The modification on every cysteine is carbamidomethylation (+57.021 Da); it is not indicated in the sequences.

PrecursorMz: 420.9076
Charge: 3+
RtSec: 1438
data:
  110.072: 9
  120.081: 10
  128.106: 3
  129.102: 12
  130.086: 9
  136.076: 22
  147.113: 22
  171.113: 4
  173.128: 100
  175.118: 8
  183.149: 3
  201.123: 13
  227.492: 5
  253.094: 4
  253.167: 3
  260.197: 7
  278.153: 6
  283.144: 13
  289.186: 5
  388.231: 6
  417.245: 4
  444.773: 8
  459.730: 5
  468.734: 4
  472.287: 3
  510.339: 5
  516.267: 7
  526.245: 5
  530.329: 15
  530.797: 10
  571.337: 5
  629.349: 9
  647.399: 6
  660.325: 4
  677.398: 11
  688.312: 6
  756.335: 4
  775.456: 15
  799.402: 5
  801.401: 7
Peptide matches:
1. SIGDLGAHHLLK (prob. 99%)
PTMs: none; Formula: C56H93N17O16; Theoretical neutral mass: 1259.6986 Da; Precursor error: +1.9 ppm; Intensity explained: 56%; Backbone bonds with an ion: 7 of 11; Species: Bos taurus; Residues whose order the peaks leave open: S1-I2, G3-D4, G6-A7, H9-L10
Peak assignments: 110.072 -> imm. H; 129.102 -> y1-H2O; 130.086 -> y1-NH3; 147.113 -> y1; 171.113 -> int(IG); 173.128 -> a2; 201.123 -> b2; 260.197 -> y2; 388.231 -> y7++; 444.773 -> y8++; 510.339 -> y4; 530.797 -> y10++; 647.399 -> y5; 775.456 -> y7

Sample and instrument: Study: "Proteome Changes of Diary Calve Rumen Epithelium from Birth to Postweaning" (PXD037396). Sample origin: Bos taurus. Conditions of this sample: strain: Holstein; material: rumen epithelium. Enzyme used for proteolysis: trypsin. The fragmentation method was HCD, and the measurements were made on Q Exactive HF.